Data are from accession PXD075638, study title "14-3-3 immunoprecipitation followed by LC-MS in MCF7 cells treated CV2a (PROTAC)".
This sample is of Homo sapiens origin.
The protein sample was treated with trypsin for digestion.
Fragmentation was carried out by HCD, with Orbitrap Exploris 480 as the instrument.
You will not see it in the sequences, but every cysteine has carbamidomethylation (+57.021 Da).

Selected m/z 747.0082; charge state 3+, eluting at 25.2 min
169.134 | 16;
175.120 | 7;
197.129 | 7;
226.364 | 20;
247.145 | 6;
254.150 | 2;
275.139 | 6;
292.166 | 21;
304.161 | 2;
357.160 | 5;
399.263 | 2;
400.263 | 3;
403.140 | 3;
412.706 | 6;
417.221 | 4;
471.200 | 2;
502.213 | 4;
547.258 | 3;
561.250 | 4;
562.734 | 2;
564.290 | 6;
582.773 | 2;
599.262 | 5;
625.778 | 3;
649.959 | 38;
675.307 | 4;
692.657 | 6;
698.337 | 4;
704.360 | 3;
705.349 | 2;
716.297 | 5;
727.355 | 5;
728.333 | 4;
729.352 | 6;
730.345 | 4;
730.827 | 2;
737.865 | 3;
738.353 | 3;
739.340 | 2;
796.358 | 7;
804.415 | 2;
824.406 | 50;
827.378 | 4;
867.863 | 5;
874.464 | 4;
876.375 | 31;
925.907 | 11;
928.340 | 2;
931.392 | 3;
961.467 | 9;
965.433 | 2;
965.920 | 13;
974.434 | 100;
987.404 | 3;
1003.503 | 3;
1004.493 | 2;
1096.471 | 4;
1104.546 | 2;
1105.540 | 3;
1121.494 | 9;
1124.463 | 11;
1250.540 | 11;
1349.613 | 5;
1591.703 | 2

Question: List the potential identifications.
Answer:
1. YKPVCNQVECHPYFNQR | secure

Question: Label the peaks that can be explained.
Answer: 169.134 [internal PV-CO], 175.120 [y1], 197.129 [internal PV], 275.139 [b2-NH3], 292.166 [b2], 357.160 [internal PVC], 403.140 [internal CNQ], 412.706 [y6++], 417.221 [y3], 471.200 [internal PVCN], 502.213 [internal VCNQ], 547.258 [y4-NH3], 561.250 [y8++], 564.290 [y4], 599.262 [internal PVCNQ], 625.778 [y9++], 649.959 [y15+++], 675.307 [y10++], 692.657 [y16+++], 727.355 [y5], 730.827 [y11-NH3++], 739.340 [y11++], 796.358 [y12++], 824.406 [y6], 867.863 [y13-NH3++], 876.375 [y13++], 925.907 [y14++], 961.467 [y7], 965.433 [y15-H2O++], 965.920 [y15-NH3++], 974.434 [y15++], 1121.494 [y8], 1250.540 [y9], 1349.613 [y10], 1591.703 [y12]